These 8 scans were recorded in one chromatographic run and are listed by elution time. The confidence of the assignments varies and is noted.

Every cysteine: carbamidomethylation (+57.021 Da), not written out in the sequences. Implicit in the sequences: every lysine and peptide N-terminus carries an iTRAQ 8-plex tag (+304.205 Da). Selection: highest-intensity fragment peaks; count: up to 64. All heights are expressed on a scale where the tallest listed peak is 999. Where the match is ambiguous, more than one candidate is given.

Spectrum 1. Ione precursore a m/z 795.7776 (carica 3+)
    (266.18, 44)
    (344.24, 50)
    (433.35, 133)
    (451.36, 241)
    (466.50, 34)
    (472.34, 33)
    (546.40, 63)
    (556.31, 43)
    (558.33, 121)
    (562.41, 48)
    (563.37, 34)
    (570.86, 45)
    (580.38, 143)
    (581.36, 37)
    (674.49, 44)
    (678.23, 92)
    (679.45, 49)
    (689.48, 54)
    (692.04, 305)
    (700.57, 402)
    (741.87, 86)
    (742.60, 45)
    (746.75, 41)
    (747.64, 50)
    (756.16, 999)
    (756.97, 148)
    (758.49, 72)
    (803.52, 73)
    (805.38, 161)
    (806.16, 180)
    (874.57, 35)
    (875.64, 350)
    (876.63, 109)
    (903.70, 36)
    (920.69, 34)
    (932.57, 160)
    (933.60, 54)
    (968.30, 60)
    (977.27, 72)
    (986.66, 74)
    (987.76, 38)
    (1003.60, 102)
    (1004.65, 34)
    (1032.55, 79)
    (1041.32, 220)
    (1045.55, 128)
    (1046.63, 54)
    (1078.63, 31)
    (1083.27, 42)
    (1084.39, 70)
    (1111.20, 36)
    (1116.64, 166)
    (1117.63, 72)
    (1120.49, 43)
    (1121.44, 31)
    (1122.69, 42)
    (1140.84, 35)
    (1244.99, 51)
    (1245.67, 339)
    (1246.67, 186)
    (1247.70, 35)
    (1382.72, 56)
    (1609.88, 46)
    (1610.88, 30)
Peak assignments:
m/z 451.36: y1+
m/z 580.38: y2+
m/z 875.64: y5+
m/z 1003.60: y6+
m/z 1140.84: y7+
m/z 570.86: y7++
m/z 920.69: y13++
m/z 977.27: y14++
m/z 433.35: b1+
m/z 546.40: b2+
m/z 674.49: b3+
m/z 803.52: b4+
m/z 932.57: b5+
m/z 1045.55: b6+
m/z 1116.64: b7+
m/z 1245.67: b8+
m/z 1382.72: b9+
m/z 692.04: b9++
m/z 756.16: b10++
m/z 1609.88: b11+
m/z 805.38: b11++
m/z 903.70: b13++
m/z 758.49: y4-H2O+
m/z 986.66: y6-NH3+
m/z 1122.69: y7-H2O+
m/z 581.36: y2+ M+1
m/z 876.63: y5+ M+1
m/z 933.60: b5+ M+1
m/z 987.76: y6-NH3+ M+1
m/z 1004.65: y6+ M+1
m/z 1046.63: b6+ M+1
m/z 1117.63: b7+ M+1
m/z 1246.67: b8+ M+1
m/z 1610.88: b11+ M+1
Match: QLQEELAEHQVPVEK [0.99]

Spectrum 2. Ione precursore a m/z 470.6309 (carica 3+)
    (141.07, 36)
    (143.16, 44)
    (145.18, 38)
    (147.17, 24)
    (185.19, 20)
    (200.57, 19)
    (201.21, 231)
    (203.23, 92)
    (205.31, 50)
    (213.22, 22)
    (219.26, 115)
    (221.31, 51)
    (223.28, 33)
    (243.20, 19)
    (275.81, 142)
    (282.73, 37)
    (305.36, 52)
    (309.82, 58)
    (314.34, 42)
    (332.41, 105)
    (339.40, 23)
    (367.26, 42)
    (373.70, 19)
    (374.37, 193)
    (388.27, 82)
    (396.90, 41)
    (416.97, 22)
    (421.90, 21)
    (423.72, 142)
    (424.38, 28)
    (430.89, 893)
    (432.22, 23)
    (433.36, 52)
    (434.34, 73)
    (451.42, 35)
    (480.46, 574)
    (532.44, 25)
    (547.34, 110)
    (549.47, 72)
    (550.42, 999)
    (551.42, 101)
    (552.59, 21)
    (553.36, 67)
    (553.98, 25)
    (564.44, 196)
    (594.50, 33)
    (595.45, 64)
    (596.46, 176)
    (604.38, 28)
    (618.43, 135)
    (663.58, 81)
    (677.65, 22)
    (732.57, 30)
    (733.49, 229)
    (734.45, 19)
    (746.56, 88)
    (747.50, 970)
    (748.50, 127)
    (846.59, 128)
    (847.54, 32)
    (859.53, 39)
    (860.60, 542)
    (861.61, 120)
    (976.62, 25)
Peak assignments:
m/z 451.42: y1+
m/z 550.42: y2+
m/z 275.81: y2++
m/z 663.58: y3+
m/z 332.41: y3++
m/z 396.90: y4++
m/z 976.62: y6+
m/z 547.34: b2+
m/z 618.43: b3+
m/z 747.50: b4+
m/z 374.37: b4++
m/z 860.60: b5+
m/z 430.89: b5++
m/z 480.46: b6++
m/z 433.36: y1-H2O+
m/z 532.44: y2-H2O+
m/z 846.59: y5-NH3+
m/z 421.90: b5-H2O++
m/z 551.42: y2+ M+1
m/z 748.50: b4+ M+1
m/z 847.54: y5-NH3+ M+1
m/z 861.61: b5+ M+1
Match: ELAELVK [0.98]

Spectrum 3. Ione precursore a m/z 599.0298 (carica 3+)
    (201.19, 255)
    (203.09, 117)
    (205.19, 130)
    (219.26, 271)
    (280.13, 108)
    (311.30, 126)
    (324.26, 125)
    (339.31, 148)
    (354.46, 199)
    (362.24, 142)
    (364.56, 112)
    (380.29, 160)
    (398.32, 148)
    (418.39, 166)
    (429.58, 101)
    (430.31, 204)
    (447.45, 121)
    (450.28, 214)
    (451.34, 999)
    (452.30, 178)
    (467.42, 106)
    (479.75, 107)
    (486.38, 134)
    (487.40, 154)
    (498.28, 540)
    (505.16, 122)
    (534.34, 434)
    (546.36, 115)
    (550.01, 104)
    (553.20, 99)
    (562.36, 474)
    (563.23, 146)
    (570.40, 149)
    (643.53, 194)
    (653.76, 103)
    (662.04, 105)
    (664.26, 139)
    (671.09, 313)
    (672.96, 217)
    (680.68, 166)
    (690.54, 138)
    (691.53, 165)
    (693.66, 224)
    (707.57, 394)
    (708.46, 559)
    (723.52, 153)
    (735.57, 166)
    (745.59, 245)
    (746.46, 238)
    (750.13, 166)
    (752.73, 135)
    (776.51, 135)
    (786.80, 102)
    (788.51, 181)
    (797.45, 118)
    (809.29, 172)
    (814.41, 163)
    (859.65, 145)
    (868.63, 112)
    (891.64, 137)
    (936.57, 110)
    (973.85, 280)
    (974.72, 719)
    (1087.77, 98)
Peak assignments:
m/z 451.34: y1+
m/z 708.46: y3+
m/z 936.57: y5+
m/z 418.39: b1+
m/z 546.36: b2+
m/z 859.65: b5+
m/z 430.31: b5++
m/z 974.72: b6+
m/z 1087.77: b7+
m/z 672.96: b9++
m/z 562.36: y2-H2O+
m/z 452.30: y1+ M+1
m/z 563.23: y2-H2O+ M+1
Match: IQSLLDIQEK [0.90]

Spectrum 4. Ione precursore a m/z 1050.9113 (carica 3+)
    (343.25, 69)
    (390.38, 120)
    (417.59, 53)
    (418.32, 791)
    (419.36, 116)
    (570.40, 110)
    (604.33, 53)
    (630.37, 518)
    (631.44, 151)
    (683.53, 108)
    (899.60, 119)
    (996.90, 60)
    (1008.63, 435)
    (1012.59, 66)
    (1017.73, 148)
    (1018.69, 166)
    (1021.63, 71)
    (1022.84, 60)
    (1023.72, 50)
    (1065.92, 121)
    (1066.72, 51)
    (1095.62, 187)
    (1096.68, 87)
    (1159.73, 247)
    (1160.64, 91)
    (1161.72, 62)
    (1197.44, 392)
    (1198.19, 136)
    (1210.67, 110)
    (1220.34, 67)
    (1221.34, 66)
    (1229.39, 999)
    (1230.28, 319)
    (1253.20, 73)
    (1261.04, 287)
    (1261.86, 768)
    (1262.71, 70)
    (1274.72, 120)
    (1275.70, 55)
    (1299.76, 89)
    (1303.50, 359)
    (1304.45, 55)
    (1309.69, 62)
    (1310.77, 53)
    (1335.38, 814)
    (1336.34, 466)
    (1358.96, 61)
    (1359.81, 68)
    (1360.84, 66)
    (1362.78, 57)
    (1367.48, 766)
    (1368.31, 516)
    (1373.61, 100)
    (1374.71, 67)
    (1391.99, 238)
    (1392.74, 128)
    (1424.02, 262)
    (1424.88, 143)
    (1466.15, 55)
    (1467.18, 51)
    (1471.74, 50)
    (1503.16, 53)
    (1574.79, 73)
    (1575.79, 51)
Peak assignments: nothing assigned
Match: unassigned

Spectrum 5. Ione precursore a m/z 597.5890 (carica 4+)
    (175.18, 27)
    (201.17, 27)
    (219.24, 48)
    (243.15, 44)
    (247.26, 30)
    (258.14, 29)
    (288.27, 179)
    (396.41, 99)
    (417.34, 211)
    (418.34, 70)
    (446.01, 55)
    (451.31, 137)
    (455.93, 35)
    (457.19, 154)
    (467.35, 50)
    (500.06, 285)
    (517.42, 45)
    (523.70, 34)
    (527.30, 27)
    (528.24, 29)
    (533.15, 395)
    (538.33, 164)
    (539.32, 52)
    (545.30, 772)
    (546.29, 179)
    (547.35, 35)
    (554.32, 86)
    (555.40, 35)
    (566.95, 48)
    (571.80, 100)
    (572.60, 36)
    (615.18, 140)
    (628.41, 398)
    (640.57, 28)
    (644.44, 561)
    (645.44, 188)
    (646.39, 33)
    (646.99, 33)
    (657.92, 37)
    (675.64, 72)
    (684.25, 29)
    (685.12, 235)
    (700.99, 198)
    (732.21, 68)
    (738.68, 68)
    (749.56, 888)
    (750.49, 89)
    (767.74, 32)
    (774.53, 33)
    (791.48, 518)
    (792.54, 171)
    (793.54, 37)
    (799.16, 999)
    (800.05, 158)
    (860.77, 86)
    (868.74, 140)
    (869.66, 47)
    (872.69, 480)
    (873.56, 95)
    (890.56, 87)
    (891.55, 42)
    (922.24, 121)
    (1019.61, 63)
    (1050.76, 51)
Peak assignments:
m/z 175.18: y1+
m/z 288.27: y2+
m/z 417.34: y3+
m/z 545.30: y4+
m/z 644.44: y5+
m/z 791.48: y6+
m/z 396.41: y6++
m/z 890.56: y7+
m/z 446.01: y7++
m/z 1019.61: y8+
m/z 566.95: y9++
m/z 571.80: b4++
m/z 628.41: b5++
m/z 685.12: b6++
m/z 749.56: b7++
m/z 799.16: b8++
m/z 872.69: b9++
m/z 922.24: b10++
m/z 1050.76: b12++
m/z 527.30: y4-H2O+
m/z 774.53: y6-NH3+
m/z 418.34: y3+ M+1
m/z 546.29: y4+ M+1
m/z 645.44: y5+ M+1
m/z 792.54: y6+ M+1
m/z 891.55: y7+ M+1
Match: M(ox)KEEIIEVFVQELR [0.99]

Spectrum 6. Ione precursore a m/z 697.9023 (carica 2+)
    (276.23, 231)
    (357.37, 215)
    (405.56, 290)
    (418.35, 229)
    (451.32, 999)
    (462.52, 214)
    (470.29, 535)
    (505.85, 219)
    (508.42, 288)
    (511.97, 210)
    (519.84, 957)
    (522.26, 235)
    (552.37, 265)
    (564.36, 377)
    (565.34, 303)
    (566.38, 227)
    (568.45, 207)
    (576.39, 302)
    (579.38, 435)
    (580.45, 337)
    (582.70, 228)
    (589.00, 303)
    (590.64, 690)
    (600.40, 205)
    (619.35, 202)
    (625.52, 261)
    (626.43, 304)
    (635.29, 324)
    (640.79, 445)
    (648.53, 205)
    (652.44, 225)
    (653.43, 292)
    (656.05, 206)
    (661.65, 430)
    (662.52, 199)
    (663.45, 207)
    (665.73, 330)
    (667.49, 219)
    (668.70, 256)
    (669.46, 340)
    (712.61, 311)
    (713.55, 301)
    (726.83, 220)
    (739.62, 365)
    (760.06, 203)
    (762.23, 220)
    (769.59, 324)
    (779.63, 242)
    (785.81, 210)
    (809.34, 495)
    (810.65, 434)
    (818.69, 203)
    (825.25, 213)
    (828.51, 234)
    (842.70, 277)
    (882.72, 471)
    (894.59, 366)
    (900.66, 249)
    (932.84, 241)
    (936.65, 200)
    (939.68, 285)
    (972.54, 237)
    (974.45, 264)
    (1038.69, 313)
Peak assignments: nothing assigned
Match: none found

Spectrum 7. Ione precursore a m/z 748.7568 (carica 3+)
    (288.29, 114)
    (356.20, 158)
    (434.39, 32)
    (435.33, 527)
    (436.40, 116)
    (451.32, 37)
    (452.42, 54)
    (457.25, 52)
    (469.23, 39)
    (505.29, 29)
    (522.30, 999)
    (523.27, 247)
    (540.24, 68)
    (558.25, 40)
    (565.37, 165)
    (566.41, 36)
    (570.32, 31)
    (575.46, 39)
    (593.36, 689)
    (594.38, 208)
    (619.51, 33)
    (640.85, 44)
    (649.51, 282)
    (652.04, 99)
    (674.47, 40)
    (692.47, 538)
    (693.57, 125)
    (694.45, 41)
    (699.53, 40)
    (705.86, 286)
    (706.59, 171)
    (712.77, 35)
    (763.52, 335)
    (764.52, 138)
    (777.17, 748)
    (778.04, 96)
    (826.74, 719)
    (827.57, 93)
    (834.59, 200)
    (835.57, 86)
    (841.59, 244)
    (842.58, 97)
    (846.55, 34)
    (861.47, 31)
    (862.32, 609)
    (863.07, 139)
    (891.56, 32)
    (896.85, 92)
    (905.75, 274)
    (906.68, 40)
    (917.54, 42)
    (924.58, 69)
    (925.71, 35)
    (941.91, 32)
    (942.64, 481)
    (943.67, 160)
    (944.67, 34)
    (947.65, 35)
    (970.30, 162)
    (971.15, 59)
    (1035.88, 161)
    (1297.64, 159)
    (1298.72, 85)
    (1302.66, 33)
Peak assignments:
m/z 288.29: y2+
m/z 435.33: y3+
m/z 522.30: y4+
m/z 593.36: y5+
m/z 692.47: y6+
m/z 763.52: y7+
m/z 834.59: y8+
m/z 947.65: y9+
m/z 1302.66: y12+
m/z 652.04: y12++
m/z 452.42: b1+
m/z 565.37: b2+
m/z 841.59: b4+
m/z 942.64: b5+
m/z 1297.64: b8+
m/z 649.51: b8++
m/z 705.86: b9++
m/z 777.17: b11++
m/z 826.74: b12++
m/z 862.32: b13++
m/z 905.75: b14++
m/z 1035.88: b16++
m/z 505.29: y4-NH3+
m/z 575.46: y5-H2O+
m/z 674.47: y6-H2O+
m/z 924.58: b5-H2O+
m/z 970.30: b15-H2O++
m/z 896.85: y16++ or b14-H2O++
m/z 436.40: y3+ M+1
m/z 523.27: y4+ M+1
m/z 566.41: b2+ M+1
m/z 594.38: y5+ M+1
m/z 693.57: y6+ M+1
m/z 764.52: y7+ M+1
m/z 835.57: y8+ M+1
m/z 842.58: b4+ M+1
m/z 925.71: b5-H2O+ M+1
m/z 943.67: b5+ M+1
m/z 1298.72: b8+ M+1
Match: FIYITPEELAAVASFIR [0.99]

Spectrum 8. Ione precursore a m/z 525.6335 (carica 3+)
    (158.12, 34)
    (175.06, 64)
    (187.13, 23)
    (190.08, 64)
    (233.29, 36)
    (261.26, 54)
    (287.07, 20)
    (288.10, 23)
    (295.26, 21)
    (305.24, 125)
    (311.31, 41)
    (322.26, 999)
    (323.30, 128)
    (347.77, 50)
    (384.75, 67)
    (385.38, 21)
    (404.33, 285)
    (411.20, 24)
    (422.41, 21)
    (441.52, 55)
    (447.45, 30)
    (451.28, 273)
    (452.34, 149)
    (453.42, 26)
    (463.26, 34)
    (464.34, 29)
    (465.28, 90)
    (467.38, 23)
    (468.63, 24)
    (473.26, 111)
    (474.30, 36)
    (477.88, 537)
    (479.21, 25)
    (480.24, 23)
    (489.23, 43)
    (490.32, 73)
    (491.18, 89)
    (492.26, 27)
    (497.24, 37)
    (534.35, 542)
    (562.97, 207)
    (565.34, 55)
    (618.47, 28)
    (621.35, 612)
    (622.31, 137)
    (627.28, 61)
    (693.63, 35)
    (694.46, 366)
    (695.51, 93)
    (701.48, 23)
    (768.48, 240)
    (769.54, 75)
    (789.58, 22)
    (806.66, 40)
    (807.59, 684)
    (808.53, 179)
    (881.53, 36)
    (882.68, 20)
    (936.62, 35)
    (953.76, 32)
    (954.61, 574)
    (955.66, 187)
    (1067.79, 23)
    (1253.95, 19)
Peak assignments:
m/z 175.06: y1+
m/z 322.26: y2+
m/z 451.28: y3+
m/z 621.35: y5+
m/z 311.31: y5++
m/z 768.48: y6+
m/z 384.75: y6++
m/z 881.53: y7+
m/z 441.52: y7++
m/z 565.34: b2+
m/z 694.46: b3+
m/z 807.59: b4+
m/z 404.33: b4++
m/z 954.61: b5+
m/z 477.88: b5++
m/z 1067.79: b6+
m/z 534.35: b6++
m/z 1253.95: b8+
m/z 158.12: y1-NH3+
m/z 305.24: y2-NH3+
m/z 490.32: y4-H2O+
m/z 491.18: y4-NH3+
m/z 789.58: b4-H2O+
m/z 936.62: b5-H2O+
m/z 618.47: b8-H2O++
m/z 492.26: y4-NH3+ M+1
m/z 622.31: y5+ M+1
m/z 695.51: b3+ M+1
m/z 769.54: y6+ M+1
m/z 808.53: b4+ M+1
m/z 882.68: y7+ M+1
m/z 955.66: b5+ M+1
Match: FLELFLGEFR [0.99]

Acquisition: The sample was sourced from Rattus rattus. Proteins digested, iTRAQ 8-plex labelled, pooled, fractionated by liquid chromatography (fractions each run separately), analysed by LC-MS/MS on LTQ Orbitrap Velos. Recorded for this sample: material: INS-1E insulinoma cells; strain: INS-1E. Digestion was done with trypsin. Recorded with CID fragmentation (instrument: LTQ Orbitrap Velos). Expect fragment mass errors of up to 0.5 m/z.